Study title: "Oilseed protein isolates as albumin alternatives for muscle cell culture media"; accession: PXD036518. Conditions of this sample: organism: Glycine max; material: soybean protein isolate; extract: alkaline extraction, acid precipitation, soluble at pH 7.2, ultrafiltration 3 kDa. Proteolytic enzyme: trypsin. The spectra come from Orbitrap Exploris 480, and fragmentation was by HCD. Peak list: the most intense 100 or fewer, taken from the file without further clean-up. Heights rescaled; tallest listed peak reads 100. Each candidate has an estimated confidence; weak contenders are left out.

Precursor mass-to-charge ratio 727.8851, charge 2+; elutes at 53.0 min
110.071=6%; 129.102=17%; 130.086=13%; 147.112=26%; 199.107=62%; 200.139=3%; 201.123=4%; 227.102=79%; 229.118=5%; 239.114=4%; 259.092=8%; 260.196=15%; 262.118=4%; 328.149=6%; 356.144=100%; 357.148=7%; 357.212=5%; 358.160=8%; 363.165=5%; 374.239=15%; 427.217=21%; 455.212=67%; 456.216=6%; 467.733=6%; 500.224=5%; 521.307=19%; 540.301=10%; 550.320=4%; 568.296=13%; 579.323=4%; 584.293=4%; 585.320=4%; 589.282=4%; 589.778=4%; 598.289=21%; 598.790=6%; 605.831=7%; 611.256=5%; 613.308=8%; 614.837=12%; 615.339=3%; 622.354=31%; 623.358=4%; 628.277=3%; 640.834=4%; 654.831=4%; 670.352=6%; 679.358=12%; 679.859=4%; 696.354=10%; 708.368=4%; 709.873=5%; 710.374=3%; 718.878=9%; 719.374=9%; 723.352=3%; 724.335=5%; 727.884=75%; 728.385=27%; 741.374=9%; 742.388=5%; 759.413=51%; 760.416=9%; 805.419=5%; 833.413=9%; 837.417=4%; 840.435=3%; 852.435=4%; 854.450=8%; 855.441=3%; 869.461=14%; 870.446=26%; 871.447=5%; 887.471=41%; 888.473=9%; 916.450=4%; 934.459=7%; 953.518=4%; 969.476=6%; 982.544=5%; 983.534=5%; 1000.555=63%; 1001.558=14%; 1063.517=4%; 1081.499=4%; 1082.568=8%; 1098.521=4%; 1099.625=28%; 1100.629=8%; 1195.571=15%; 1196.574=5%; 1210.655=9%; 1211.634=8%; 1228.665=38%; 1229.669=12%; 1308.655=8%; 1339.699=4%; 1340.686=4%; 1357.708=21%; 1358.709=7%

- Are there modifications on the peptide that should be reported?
  No modification to report.

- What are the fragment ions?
  147.112 -> y(1), 260.196 -> y(2), 374.239 -> y(3), 521.307 -> y(4), 622.354 -> y(5), 759.413 -> y(6), 887.471 -> y(7), 1000.555 -> y(8), 1099.625 -> y(9), 550.320 -> y(9)++, 1228.665 -> y(10), 614.837 -> y(10)++, 1357.708 -> y(11), 679.358 -> y(11)++, 227.102 -> b(2), 356.144 -> b(3), 455.212 -> b(4), 568.296 -> b(5), 696.354 -> b(6), 833.413 -> b(7), 934.459 -> b(8), 467.733 -> b(8)++, 1195.571 -> b(10), 598.289 -> b(10)++, 1308.655 -> b(11), 654.831 -> b(11)++, 129.102 -> y(1)-H2O, 130.086 -> y(1)-NH3, 357.212 -> y(3)-NH3, 742.388 -> y(6)-NH3, 869.461 -> y(7)-H2O, 870.446 -> y(7)-NH3, 982.544 -> y(8)-H2O, 983.534 -> y(8)-NH3, 1210.655 -> y(10)-H2O, 1211.634 -> y(10)-NH3, 605.831 -> y(10)-H2O++, 1339.699 -> y(11)-H2O, 1340.686 -> y(11)-NH3, 670.352 -> y(11)-H2O++, 916.450 -> b(8)-H2O, 1063.517 -> b(9)-H2O, 589.282 -> b(10)-H2O++, 589.778 -> b(10)-NH3++, 199.107 -> a(2), 328.149 -> a(3), 427.217 -> a(4), 540.301 -> a(5), 805.419 -> a(7), 718.878 -> precursor-H2O++, 727.884 -> precursor++, 201.123 -> internal EV-CO, 229.118 -> internal EV, 239.114 -> internal HT, 259.092 -> internal EE, 262.118 -> internal FN, 358.160 -> internal EEV, 363.165 -> internal TFN, 500.224 -> internal HTFN, 110.071 -> Imm-H, 357.148 -> b(3) isotope, 456.216 -> b(4) isotope, 598.790 -> b(10)++ isotope, 615.339 -> y(10)++ isotope, 623.358 -> y(5) isotope, 679.859 -> y(11)++ isotope, 719.374 -> precursor-H2O++ isotope, 728.385 -> precursor++ isotope, 760.416 -> y(6) isotope, 871.447 -> y(7)-NH3 isotope, 888.473 -> y(7) isotope, 1001.558 -> y(8) isotope, 1100.629 -> y(9) isotope, 1196.574 -> b(10) isotope, 1229.669 -> y(10) isotope, 1358.709 -> y(11) isotope

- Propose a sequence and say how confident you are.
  {"PEEVIQHTFNLK": "confident"}

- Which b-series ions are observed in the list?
  b2, b3, b4, b5, b6, b7, b8, b10 and b11.

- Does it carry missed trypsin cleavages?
  No missed sites.

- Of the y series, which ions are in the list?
  y1, y2, y3, y4, y5, y6, y7, y8, y9, y10 and y11.